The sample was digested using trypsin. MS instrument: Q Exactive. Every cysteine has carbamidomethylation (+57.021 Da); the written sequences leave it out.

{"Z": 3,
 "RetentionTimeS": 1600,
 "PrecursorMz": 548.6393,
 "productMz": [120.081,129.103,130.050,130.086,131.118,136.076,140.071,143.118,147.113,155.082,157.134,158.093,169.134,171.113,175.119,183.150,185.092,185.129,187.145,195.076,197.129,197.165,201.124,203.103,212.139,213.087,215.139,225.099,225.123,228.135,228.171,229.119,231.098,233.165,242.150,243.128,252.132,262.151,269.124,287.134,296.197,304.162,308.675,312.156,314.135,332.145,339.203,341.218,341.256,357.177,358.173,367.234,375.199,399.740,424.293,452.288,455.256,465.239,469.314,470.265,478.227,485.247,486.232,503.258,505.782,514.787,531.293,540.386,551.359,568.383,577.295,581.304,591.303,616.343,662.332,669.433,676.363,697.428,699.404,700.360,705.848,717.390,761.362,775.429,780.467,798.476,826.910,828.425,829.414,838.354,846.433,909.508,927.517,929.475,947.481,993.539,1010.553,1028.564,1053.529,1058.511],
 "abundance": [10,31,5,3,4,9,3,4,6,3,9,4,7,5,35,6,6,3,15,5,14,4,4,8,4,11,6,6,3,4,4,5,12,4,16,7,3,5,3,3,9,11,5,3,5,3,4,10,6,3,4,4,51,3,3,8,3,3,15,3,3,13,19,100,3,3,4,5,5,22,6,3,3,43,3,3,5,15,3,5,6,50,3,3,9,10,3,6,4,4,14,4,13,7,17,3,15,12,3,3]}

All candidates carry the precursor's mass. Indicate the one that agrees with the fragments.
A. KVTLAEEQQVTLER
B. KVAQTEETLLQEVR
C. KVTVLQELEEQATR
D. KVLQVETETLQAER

Answer: D

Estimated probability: 99%
What each peak is: 175.119 is y1, 304.162 is y2, 375.199 is y3, 503.258 is y4, 252.132 is y4++, 616.343 is y5, 308.675 is y5++, 717.390 is y6, 846.433 is y7, 947.481 is y8, 228.171 is b2, 341.256 is b3, 469.314 is b4, 568.383 is b5, 697.428 is b6, 798.476 is b7, 399.740 is b7++, 927.517 is b8, 1028.564 is b9, 514.787 is b9++, 158.093 is y1-NH3, 287.134 is y2-NH3, 358.173 is y3-NH3, 485.247 is y4-H2O, 486.232 is y4-NH3, 243.128 is y4-H2O++, 700.360 is y6-NH3, 828.425 is y7-H2O, 829.414 is y7-NH3, 929.475 is y8-H2O, 465.239 is y8-H2O++, 1058.511 is y9-H2O, 452.288 is b4-NH3, 551.359 is b5-NH3, 780.467 is b7-H2O, 909.508 is b8-H2O, 455.256 is b8-H2O++, 1010.553 is b9-H2O, 505.782 is b9-H2O++, 540.386 is a5, 669.433 is a6, 187.145 is internal TL-CO, 197.129 is internal TL-H2O, 201.124 is internal VE-CO, 203.103 is internal ET-CO, 213.087 is internal ET-H2O, 215.139 is internal TL, 228.135 is internal QV, 229.119 is internal VE, 231.098 is internal ET, 242.150 is internal LQ, 314.135 is internal TET-H2O, 332.145 is internal TET, 341.218 is internal VLQ, 357.177 is internal QVE, 470.265 is internal LQVE